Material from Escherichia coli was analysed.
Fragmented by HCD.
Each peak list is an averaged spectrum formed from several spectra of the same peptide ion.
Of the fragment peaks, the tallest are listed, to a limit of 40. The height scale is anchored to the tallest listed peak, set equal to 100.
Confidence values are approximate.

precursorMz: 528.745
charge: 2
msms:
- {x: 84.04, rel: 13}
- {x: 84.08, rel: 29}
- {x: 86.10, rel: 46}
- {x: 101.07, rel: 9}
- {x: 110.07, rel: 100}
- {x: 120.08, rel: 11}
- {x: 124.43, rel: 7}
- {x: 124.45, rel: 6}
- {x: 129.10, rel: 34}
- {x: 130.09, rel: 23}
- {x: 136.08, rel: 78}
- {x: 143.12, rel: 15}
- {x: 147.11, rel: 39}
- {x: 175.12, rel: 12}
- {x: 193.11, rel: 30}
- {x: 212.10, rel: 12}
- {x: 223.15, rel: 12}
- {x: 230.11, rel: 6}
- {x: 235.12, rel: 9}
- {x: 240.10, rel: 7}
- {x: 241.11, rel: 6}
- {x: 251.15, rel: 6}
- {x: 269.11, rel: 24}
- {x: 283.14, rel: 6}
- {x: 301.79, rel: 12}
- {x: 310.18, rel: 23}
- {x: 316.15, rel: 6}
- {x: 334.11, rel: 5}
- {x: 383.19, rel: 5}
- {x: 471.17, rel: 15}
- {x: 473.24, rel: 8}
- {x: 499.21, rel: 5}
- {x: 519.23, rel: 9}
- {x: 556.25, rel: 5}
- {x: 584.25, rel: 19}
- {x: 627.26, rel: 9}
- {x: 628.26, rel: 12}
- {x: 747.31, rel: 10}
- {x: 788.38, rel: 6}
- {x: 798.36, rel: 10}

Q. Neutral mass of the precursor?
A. The value is 1055.475 Da, the product of (m/z − 1.00728) and 2.

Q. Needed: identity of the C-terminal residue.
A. Residue: lysine (K).

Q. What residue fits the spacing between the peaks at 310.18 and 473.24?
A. The gap amounts to 163.06; the matching residue is tyrosine (Y) at residue mass 163.06.

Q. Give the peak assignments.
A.
ion	m/z
immonium K-NH3	84.08
immonium L/I	86.10
immonium H	110.07
y1-H2O	129.10
y1-NH3	130.09
immonium Y	136.08
y1	147.11
a2	241.11
b2	269.11
y2	310.18
SDI internal	316.15
MSD internal	334.11
b4	471.17
y3	473.24
a5	556.25
b5	584.25
b6	747.31
y6	788.38

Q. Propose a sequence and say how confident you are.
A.
- HMSDIYYK | 99%

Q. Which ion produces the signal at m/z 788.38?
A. m/z: 788.38 | Ion: y6 | Description: the last 6 residues (SDIYYK), charge 1+